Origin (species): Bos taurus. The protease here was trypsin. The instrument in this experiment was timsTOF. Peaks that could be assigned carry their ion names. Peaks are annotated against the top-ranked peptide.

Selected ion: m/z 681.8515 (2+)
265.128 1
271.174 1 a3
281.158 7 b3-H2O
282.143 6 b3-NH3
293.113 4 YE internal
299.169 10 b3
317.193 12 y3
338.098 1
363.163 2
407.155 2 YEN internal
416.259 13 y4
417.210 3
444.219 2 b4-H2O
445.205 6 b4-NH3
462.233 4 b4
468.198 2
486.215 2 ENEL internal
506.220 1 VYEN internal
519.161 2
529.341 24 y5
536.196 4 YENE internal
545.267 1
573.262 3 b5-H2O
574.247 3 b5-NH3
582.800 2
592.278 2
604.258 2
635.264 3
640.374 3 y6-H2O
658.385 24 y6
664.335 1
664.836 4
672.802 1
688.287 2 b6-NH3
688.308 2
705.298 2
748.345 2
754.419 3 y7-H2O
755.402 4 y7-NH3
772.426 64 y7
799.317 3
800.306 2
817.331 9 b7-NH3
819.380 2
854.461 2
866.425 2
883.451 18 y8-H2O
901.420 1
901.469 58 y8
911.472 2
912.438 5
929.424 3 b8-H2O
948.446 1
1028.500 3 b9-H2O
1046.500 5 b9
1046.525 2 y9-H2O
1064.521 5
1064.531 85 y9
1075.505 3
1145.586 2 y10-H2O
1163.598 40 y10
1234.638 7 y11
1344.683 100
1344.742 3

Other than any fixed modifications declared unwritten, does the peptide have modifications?
None to report.

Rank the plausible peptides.
QAVYENELVAAR
Chance of being right: 99%
Other possibilities: nothing close

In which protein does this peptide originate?
Zona pellucida sperm-binding protein 4 (ZP4, Q9BH11), residues 252 to 263.